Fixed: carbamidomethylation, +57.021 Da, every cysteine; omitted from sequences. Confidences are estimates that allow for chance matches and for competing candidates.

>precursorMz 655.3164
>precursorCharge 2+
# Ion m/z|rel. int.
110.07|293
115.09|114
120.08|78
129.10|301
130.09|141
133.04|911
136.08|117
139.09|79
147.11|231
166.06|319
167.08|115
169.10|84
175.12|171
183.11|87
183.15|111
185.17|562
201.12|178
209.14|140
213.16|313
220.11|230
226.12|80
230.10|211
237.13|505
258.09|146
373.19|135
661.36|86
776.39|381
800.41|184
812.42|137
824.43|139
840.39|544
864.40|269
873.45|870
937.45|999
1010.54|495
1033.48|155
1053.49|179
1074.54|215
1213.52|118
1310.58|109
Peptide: IVCPPAM(+31.99)AYGAK
Estimated confidence: 0.40
Neutral mass: 1308.618 Da
Assignments: 147.11 -> y1, 840.39 -> y8, 937.45 -> y9, 213.16 -> b2, 373.19 -> b3, 129.10 -> y1-H2O, 130.09 -> y1-NH3, 201.12 -> y2-NH3, 185.17 -> a2, 133.04 -> C(cam) immonium, 136.08 -> Y immonium

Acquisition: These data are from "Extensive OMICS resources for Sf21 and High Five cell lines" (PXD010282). The study's record names Spodoptera frugiperda and Trichoplusia ni. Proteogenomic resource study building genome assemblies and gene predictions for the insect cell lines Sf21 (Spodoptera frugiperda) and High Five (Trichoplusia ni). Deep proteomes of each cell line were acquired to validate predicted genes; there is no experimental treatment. The sample: strain: Sf21; material: cells; extract: tryptic peptides, high pH reversed-phase prefractionated; method: MaxQuant Andromeda peak list, HCD FTMS. For digestion, trypsin was used. Where isotope peaks gave a fragment's charge, it was converted to its singly charged m/z.